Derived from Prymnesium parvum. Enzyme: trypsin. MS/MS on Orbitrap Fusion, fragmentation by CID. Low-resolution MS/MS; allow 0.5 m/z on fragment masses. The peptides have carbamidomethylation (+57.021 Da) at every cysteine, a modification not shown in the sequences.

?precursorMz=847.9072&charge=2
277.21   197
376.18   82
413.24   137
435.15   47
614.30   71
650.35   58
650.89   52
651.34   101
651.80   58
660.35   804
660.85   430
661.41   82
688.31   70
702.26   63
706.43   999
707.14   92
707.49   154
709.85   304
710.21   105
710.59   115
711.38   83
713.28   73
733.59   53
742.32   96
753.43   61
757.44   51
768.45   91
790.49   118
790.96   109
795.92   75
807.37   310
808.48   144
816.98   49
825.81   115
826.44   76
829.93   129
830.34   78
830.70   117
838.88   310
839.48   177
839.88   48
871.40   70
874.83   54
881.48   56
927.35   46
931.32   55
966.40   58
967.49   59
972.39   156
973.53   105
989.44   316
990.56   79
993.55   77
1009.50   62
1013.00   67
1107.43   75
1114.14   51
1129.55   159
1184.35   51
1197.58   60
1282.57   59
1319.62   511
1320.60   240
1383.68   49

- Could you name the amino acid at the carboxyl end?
  Lysine, K.

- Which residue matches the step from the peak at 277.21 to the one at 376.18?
  For a gap of 98.97, the match is valine (V), with residue mass 99.07.

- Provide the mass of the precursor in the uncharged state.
  It comes to 1693.800 Da, via (m/z − 1.00728) × 2.

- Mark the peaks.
  413.24 y3 +HEK
706.43 y6 +PPV
807.37 y7 +T
993.55 y8 +W
1107.43 y9 +N
1319.62 y11 +PD
660.35 y11^2
709.85 y12^2 +V
277.21 b2 +FE
376.18 b3 +V
702.26 b6 +PDN
989.44 b8 +WT
1282.57 b11 +PPV
710.59 b12^2 +H
688.31 y6-H2O
790.49 y7-NH3
651.34 y11-H2O^2
871.40 b7-NH3
972.39 b8-NH3
838.88 precursor-H2O^2
808.48 y7 iso1
973.53 b8-NH3 iso1
990.56 b8 iso1
1320.60 y11 iso1

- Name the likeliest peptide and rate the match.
  FEVPDNWTPPVHEK
Confidence: 99%
Next best: n/a

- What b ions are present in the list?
  b2, b3, b6, b8, b11 and b12.